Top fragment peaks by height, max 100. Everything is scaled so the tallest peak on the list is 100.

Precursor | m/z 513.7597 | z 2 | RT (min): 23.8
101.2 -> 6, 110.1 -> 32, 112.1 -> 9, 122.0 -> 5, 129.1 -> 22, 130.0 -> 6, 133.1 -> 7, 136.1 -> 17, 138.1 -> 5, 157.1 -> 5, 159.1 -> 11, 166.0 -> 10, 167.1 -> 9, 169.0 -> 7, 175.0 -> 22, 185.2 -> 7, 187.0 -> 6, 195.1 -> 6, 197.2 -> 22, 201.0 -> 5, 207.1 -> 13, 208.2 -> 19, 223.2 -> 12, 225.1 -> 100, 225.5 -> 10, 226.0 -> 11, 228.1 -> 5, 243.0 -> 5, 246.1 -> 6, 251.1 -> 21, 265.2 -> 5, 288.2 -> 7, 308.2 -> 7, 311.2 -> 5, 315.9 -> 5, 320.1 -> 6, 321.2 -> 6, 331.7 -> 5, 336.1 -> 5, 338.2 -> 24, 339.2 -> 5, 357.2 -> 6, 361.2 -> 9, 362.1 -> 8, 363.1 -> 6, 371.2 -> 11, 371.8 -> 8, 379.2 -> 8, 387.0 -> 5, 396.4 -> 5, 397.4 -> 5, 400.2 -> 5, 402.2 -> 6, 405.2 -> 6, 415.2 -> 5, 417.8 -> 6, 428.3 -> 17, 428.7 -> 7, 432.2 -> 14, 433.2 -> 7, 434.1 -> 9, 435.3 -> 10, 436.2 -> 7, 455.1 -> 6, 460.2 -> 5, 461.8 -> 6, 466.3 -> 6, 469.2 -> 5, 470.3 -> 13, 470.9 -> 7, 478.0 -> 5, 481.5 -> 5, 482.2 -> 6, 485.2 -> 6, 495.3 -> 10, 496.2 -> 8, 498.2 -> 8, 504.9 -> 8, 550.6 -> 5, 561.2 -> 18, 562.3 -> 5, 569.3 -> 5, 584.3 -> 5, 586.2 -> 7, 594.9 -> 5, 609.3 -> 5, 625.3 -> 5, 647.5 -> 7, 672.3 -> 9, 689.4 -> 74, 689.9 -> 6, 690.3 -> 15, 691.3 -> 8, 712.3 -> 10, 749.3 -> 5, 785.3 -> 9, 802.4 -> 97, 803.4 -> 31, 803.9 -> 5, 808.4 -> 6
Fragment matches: 175.0 y1 +R, 361.2 y2 +W, 432.2 y3 +A, 561.2 y4 +E, 689.4 y5 +Q, 802.4 y6 +I, 470.3 y7²⁺ +H, 225.1 b2 +SH, 338.2 b3 +I, 466.3 b4 +Q, 157.1 y1-H2O, 415.2 y3-NH3, 785.3 y6-NH3, 207.1 b2-H2O, 320.1 b3-H2O, 197.2 a2, 110.1 imm(H), 159.1 imm(W), 562.3 y4+i, 803.4 y6+i
Rank 1: SHIQEAWR
How sure: 0.99
Other possibilities: none
Modifications: none; Calculated monoisotopic mass: 1025.5043 Da; Matched intensity: 46%; Measured neutral mass: 1025.505 Da

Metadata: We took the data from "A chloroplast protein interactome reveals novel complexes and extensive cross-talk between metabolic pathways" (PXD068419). Source species: Chlamydomonas reinhardtii. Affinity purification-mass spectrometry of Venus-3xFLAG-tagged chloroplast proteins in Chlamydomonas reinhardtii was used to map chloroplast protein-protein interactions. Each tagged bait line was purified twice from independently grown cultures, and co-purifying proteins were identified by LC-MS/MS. The sample: material: cells; genotype: expressing Venus-3xFLAG-tagged chloroplast protein; treatment: anti-FLAG affinity purification; medium: TP medium, air bubbling, 150 umol photons m-2 s-1 light; extract: FLAG pull-down eluate, in-gel tryptic digest. Proteins were digested with trypsin. The instrument in this experiment was Orbitrap Fusion Lumos. The fragment scans are low resolution (about ±0.5 m/z).